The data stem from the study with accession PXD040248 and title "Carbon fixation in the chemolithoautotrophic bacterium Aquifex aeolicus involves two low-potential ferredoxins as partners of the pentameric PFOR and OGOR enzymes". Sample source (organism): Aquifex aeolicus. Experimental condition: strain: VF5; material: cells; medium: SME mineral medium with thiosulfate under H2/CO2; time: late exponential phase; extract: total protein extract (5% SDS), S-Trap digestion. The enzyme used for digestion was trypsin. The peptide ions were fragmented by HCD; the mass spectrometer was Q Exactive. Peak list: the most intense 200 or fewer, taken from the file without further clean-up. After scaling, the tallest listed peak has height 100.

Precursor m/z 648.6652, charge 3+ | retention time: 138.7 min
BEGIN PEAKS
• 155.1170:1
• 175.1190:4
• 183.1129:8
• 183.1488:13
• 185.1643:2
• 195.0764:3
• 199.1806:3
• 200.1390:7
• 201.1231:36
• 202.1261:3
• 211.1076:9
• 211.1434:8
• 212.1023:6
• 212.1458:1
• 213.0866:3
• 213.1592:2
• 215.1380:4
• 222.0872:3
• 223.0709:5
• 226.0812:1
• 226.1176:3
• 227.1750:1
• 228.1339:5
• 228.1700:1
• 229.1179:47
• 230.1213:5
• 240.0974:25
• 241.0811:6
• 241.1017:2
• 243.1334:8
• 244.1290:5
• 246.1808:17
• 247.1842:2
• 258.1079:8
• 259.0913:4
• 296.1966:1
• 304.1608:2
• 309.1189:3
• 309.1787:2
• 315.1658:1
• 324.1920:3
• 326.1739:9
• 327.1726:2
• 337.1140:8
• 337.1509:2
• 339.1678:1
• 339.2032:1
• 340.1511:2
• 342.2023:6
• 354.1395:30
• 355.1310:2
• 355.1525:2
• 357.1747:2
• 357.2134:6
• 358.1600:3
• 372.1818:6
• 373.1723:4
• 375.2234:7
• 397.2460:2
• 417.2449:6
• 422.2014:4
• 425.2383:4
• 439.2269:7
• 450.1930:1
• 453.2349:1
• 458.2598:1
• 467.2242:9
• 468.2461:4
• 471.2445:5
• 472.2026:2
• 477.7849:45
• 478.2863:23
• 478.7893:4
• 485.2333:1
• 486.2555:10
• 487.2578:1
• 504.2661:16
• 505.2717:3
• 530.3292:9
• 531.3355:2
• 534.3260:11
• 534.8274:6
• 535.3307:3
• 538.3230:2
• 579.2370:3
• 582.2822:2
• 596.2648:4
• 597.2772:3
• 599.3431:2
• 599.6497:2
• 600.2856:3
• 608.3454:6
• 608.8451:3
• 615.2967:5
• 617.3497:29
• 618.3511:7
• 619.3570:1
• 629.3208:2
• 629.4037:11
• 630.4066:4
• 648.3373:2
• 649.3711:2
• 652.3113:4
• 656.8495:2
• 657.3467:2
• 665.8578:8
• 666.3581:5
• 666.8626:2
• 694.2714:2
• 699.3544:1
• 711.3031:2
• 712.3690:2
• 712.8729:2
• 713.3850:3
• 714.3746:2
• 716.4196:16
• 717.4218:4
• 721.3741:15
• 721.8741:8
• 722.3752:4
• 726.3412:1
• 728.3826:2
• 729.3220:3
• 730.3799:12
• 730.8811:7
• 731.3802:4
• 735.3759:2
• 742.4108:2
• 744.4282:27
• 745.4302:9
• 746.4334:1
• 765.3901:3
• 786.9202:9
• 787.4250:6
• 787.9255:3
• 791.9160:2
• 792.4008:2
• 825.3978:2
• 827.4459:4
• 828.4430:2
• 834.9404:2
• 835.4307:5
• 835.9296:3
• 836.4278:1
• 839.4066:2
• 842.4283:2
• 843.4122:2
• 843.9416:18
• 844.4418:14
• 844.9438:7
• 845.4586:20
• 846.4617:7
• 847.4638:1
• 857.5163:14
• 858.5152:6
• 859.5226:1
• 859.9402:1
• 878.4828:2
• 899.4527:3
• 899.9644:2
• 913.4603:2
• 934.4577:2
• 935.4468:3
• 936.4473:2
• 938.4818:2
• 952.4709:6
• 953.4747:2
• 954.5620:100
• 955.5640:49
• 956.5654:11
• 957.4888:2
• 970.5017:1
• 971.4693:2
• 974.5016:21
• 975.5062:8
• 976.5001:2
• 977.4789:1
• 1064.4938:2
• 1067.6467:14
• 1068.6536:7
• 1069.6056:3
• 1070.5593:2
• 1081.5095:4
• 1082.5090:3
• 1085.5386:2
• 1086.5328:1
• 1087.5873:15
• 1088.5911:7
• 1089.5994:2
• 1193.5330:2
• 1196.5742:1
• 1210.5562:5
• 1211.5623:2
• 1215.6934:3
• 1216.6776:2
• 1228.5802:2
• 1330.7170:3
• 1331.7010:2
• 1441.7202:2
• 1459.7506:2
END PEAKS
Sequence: EQNLEDKLEEVLEEVK
P(correct): 99%
Modifications: none | Elemental formula: C83H138N20O33 | Precursor mass error: +0.1 ppm | Bonds covered: 13 of 15 | Source protein: Oxaloacetate decarboxylase alpha chain (oadA, O67544) | Residues: 311-326 | Protein's organism: Aquifex aeolicus | Stretches of unproven order: E1-Q2, V15-K16
What each peak is: [(228.1700, "y2-H2O"), (240.0974, "b2-H2O"), (241.0811, "b2-NH3"), (241.1017, "b2-H2O isotope"), (246.1808, "y2"), (247.1842, "y2 isotope"), (258.1079, "b2"), (309.1787, "y5++"), (339.1678, "int(NLE-H2O)"), (340.1511, "int(LED-H2O)"), (354.1395, "b3-H2O"), (357.1747, "int(NLE)"), (357.2134, "y3-H2O"), (358.1600, "int(LED)"), (373.1723, "int(EDK)"), (375.2234, "y3"), (467.2242, "b4-H2O"), (471.2445, "int(LEEV)"), (472.2026, "int(NLED)"), (485.2333, "b4"), (486.2555, "y4-H2O"), (487.2578, "y4-H2O isotope"), (504.2661, "y4"), (505.2717, "y4 isotope"), (596.2648, "b5-H2O"), (599.3431, "y5-H2O"), (608.3454, "y10++"), (608.8451, "y10++ isotope"), (617.3497, "y5"), (618.3511, "y5 isotope"), (619.3570, "y5 2nd isotope"), (656.8495, "y11-H2O++"), (657.3467, "y11-H2O++ isotope"), (665.8578, "y11++"), (666.3581, "y11++ isotope"), (666.8626, "y11++ 2nd isotope"), (716.4196, "y6"), (717.4218, "y6 isotope"), (721.3741, "y12-H2O++"), (721.8741, "y12-H2O++ isotope"), (722.3752, "y12-H2O++ 2nd isotope"), (730.3799, "y12++"), (730.8811, "y12++ isotope"), (731.3802, "y12++ 2nd isotope"), (786.9202, "y13++"), (787.4250, "y13++ isotope"), (787.9255, "y13++ 2nd isotope"), (827.4459, "y7-H2O"), (828.4430, "y7-H2O isotope"), (834.9404, "y14-H2O++"), (835.4307, "y14-NH3++"), (835.9296, "y14-NH3++ isotope"), (836.4278, "y14-NH3++ 2nd isotope"), (843.9416, "y14++"), (844.4418, "y14++ isotope"), (844.9438, "y14++ 2nd isotope"), (845.4586, "y7"), (846.4617, "y7 isotope"), (847.4638, "y7 2nd isotope"), (952.4709, "b8-H2O"), (953.4747, "b8-H2O isotope"), (974.5016, "y8"), (975.5062, "y8 isotope"), (1070.5593, "y9-NH3"), (1081.5095, "b9-H2O"), (1082.5090, "b9-H2O isotope"), (1087.5873, "y9"), (1088.5911, "y9 isotope"), (1089.5994, "y9 2nd isotope"), (1210.5562, "b10-H2O"), (1211.5623, "b10-H2O isotope"), (1330.7170, "y11"), (1459.7506, "y12")]
Apparently also in the isolation window: EVLPLDVLLER (2+), giving y1 175.1190, b2 229.1179, y2 304.1608, b3 342.2023, y3 417.2449, y4 530.3292, y6 744.4282, y8 954.5620, y9 1067.6467